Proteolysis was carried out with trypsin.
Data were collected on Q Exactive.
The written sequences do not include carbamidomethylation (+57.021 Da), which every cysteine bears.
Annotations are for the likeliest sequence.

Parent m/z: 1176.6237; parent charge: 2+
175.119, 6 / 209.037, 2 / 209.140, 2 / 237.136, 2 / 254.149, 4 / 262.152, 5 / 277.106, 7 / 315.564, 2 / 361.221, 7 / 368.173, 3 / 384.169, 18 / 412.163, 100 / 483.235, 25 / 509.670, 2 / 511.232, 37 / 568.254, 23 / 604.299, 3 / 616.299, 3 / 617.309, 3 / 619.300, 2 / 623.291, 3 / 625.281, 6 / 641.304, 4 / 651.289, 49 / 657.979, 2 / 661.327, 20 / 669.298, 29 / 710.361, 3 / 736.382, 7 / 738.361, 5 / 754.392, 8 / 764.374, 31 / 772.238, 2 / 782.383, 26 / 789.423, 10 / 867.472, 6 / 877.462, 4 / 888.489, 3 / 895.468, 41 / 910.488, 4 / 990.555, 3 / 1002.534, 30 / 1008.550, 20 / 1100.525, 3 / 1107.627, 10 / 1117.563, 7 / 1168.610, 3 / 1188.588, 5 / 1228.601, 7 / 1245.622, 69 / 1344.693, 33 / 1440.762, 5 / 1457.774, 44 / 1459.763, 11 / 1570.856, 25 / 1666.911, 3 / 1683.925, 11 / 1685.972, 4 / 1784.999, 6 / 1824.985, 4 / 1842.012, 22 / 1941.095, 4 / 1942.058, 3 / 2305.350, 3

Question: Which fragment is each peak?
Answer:
| m/z | ion |
|---|---|
| 175.119 | y1 |
| 262.152 | y2 |
| 361.221 | y3 |
| 604.299 | y5 |
| 661.327 | y6 |
| 789.423 | y7 |
| 888.489 | y8 |
| 1002.534 | y9 |
| 1117.563 | y10 |
| 1188.588 | y11 |
| 1245.622 | y12 |
| 1344.693 | y13 |
| 1457.774 | y14 |
| 1570.856 | y15 |
| 1683.925 | y16 |
| 1784.999 | y17 |
| 1842.012 | y18 |
| 1941.095 | y19 |
| 412.163 | b3 |
| 511.232 | b4 |
| 568.254 | b5 |
| 669.298 | b6 |
| 782.383 | b7 |
| 895.468 | b8 |
| 1008.550 | b9 |
| 1107.627 | b10 |
| 1100.525 | y10-NH3 |
| 1228.601 | y12-NH3 |
| 1440.762 | y14-NH3 |
| 1666.911 | y16-NH3 |
| 1824.985 | y18-NH3 |
| 651.289 | b6-H2O |
| 764.374 | b7-H2O |
| 877.462 | b8-H2O |
| 990.555 | b9-H2O |
| 384.169 | a3 |
| 483.235 | a4 |
| 641.304 | a6 |
| 754.392 | a7 |
| 867.472 | a8 |
| 209.140 | internal HV-CO |
| 237.136 | internal HV |

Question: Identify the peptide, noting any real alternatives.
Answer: [Gln->pyro-Glu]-QYHVGTLILVGADNVKGNEVSR
ID confidence: 0.99
Close rivals: none found

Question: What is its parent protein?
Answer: Plastocyanin-like domain-containing protein (NITMOv2_3660, A0A0K2GHG0), residues 880 to 901.

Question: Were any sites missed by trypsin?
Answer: Missed sites: 1, after K16.

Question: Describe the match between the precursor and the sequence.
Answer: A theoretical m/z of 1176.6190 puts the error at +4.0 ppm.